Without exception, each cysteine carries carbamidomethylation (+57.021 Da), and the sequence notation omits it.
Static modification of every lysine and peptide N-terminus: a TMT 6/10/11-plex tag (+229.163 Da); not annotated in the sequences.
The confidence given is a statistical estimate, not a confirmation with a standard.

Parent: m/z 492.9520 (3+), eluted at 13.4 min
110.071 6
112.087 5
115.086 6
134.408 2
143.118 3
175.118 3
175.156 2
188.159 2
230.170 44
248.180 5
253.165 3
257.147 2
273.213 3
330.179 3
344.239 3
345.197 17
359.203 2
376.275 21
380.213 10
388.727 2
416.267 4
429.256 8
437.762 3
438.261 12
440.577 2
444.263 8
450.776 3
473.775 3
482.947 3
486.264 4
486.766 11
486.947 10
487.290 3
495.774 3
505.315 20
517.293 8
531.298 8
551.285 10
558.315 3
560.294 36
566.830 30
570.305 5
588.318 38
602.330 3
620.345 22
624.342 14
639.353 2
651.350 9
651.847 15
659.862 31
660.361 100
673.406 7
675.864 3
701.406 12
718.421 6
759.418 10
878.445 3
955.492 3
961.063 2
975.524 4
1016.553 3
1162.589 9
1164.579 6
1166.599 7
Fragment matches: 376.275 = y1 +K, 505.315 = y2 +E, 253.165 = y2^2+, 620.345 = y3 +D, 388.727 = y4^2+ +R, 473.775 = y6^2+ +GL, 517.293 = y7^2+ +S, 566.830 = y8^2+ +V, 345.197 = b1 +D, 444.263 = b2 +V, 531.298 = b3 +S, 588.318 = b4 +G, 701.406 = b5 +L, 429.256 = b6^2+ +R, 486.766 = b7^2+ +D, 551.285 = b8^2+ +E, 602.330 = y3-H2O, 759.418 = y4-NH3, 380.213 = y4-NH3^2+, 1016.553 = y7-NH3, 558.315 = y8-NH3^2+, 570.305 = b4-H2O, 955.492 = b7-NH3, 416.267 = a2, 673.406 = a5, 486.947 = p-H2O^3+, 112.087 = imm. R-NH3, 230.170 = cleaved tag
Peptide call: DVSGLRDEK
Conf.: high, 99%
Could also be: nothing close
Bonds covered: 8 of 8
Precursor neutral mass: 1475.834 Da

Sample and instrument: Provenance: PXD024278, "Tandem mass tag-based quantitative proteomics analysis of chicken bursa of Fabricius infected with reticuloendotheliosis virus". The sample was sourced from Gallus gallus. The sample: strain: specific-pathogen-free chicken; material: bursa of Fabricius; fraction: 5. The proteins underwent trypsin digestion. Spectra were recorded on Q Exactive Plus using HCD fragmentation.